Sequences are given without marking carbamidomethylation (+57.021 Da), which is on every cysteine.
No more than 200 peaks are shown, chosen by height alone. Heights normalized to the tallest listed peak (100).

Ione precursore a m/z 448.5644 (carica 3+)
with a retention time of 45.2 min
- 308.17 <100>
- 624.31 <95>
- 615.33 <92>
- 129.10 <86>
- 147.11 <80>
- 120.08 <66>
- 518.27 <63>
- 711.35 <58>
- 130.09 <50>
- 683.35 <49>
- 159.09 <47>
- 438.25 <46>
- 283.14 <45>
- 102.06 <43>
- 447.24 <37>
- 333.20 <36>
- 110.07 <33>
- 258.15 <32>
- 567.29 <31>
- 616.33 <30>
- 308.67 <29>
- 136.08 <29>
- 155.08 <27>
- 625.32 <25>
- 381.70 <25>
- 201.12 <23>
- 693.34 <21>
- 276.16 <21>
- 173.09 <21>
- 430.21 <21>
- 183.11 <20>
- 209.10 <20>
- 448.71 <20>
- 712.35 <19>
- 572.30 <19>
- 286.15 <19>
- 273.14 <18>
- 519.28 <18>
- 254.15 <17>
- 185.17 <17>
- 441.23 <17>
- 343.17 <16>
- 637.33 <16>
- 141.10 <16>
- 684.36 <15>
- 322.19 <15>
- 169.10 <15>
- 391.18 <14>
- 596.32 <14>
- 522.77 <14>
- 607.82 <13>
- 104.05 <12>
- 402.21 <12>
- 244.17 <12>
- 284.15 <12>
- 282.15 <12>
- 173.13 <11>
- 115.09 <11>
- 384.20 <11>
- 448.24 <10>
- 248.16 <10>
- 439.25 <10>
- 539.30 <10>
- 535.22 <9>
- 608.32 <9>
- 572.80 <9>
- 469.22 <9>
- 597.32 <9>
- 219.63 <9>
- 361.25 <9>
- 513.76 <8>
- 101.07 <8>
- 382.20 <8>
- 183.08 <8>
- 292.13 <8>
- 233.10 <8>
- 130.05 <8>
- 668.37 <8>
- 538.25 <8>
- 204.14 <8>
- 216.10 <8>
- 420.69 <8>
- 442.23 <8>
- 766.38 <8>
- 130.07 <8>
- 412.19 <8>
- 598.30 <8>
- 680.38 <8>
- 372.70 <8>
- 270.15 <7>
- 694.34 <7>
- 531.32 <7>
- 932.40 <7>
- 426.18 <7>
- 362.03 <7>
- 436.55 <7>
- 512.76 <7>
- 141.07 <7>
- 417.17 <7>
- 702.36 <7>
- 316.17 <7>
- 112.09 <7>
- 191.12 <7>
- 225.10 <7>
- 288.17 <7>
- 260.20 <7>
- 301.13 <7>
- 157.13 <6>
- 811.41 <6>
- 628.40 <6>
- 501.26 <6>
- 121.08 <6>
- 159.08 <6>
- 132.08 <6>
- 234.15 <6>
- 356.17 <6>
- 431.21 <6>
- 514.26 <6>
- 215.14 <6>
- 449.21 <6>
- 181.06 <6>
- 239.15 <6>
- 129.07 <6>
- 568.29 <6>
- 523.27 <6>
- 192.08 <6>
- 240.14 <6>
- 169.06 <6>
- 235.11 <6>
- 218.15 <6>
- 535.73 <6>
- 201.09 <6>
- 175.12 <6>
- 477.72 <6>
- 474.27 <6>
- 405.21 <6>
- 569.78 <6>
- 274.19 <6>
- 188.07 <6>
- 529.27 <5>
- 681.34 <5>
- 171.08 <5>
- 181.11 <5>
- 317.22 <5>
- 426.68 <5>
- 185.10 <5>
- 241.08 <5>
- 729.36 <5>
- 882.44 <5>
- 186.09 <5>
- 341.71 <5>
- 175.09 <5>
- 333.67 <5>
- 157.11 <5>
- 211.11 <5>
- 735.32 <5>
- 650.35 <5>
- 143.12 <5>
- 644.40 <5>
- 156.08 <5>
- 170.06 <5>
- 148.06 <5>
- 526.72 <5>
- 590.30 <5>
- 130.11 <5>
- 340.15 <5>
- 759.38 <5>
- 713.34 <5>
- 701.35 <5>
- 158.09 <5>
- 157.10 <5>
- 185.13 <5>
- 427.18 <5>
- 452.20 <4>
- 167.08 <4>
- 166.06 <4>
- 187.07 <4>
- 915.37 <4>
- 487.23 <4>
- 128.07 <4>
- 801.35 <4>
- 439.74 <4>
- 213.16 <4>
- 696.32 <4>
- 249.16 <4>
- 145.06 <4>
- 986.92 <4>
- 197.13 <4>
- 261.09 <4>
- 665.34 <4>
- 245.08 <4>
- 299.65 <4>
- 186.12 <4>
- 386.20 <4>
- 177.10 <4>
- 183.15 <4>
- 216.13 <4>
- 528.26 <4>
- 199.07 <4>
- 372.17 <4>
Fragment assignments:
| m/z | ion |
|---|---|
| 147.11 | y1 +K |
| 333.20 | y2 +W |
| 518.27 | y4 +AN |
| 615.33 | y5 +P |
| 308.17 | y5²⁺ |
| 702.36 | y6 +S |
| 759.38 | y7 +G |
| 522.77 | y9²⁺ +RE |
| 572.30 | y10²⁺ +V |
| 607.82 | y11²⁺ +A |
| 201.09 | b2 +EA |
| 729.36 | b7 |
| 129.10 | y1-H2O |
| 130.09 | y1-NH3 |
| 316.17 | y2-NH3 |
| 430.21 | y3-NH3 |
| 501.26 | y4-NH3 |
| 598.30 | y5-NH3 |
| 299.65 | y5-NH3²⁺ |
| 343.17 | y6-NH3²⁺ |
| 513.76 | y9-H2O²⁺ |
| 514.26 | y9-NH3²⁺ |
| 183.08 | b2-H2O |
| 282.15 | b3-H2O |
| 438.25 | b4-H2O |
| 219.63 | b4-H2O²⁺ |
| 567.29 | b5-H2O |
| 284.15 | b5-H2O²⁺ |
| 624.31 | b6-H2O |
| 711.35 | b7-H2O |
| 356.17 | b7-H2O²⁺ |
| 102.06 | a1 |
| 173.09 | a2 |
| 141.10 | int PA-CO |
| 145.06 | int GS |
| 158.09 | int AN-CO |
| 159.08 | int EG-CO |
| 169.06 | int EG-H2O |
| 169.10 | int PA |
| 186.09 | int AN |
| 187.07 | int EG |
| 273.14 | int NW-CO |
| 283.14 | int PAN |
| 286.15 | int RE |
| 301.13 | int NW |
| 372.17 | int ANW |
| 469.22 | int PANW |
| 112.09 | R-NH3 immonium |
| 159.09 | W immonium |
| 308.67 | y5²⁺+i |
| 431.21 | y3-NH3+i |
| 439.25 | b4-H2O+i |
| 519.28 | y4+i |
| 523.27 | y9²⁺+i |
| 572.80 | y10²⁺+i |
| 608.32 | y11²⁺+i |
| 616.33 | y5+i |
| 625.32 | b6-H2O+i |
| 712.35 | b7-H2O+i |
| 713.34 | b7-H2O+2i |
Putative IDs: {"EAVREGSPANWK": 0.99}
Elemental formula: C58H90N18O19 | Precursor error: +6.2 ppm | Matched intensity: 52% | Order taken from the database: R4-E5, A9-N10

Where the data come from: The specimen is from Homo sapiens. Conditions of this sample: method: Q Exactive, LC-MS/MS. Digested with trypsin. Frag. method: HCD.